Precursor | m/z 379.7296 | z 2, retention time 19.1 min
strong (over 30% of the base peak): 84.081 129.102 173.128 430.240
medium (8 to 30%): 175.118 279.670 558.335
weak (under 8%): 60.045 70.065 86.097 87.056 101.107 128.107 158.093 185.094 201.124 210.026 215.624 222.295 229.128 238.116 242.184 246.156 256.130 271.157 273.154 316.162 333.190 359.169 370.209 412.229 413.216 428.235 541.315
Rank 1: SIKPSAR - confident
Bond coverage: 5 of 6
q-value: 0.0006
Source protein: Glucose-1-phosphate thymidylyltransferase (cps2L, Q9ZIH6)
Residues: 186-192
Protein's organism: Streptococcus pneumoniae
Neutral mass: 757.445 Da
Residues whose order the peaks leave open: S1-I2
Marked peaks: y1 at 175.118; y2 at 246.156; y3 at 333.190; y4 at 430.240; y4²⁺ at 215.624; y5 at 558.335; y5²⁺ at 279.670; b2 at 201.124; y1-NH3 at 158.093; y2-NH3 at 229.128; y3-NH3 at 316.162; y4-H2O at 412.229; y4-NH3 at 413.216; y5-NH3²⁺ at 271.157; a1 at 60.045; a2 at 173.128; internal PS at 185.094; internal PSA-H2O at 238.116; internal IK at 242.184; internal PSA at 256.130; immonium P at 70.065; immonium K-NH3 at 84.081; immonium L/I at 86.097; immonium K at 101.107

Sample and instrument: Organisms in this study: Streptococcus pneumoniae TIGR4 and Streptococcus pneumoniae D39. Experimental condition: strain: D39; genotype: wild type; material: cell lysate; extract: size-exclusion fractions 4-5, >10 kDa, SDS-PAGE band. Digestion: trypsin. Precursors were fragmented using HCD; instrument: Q Exactive HF.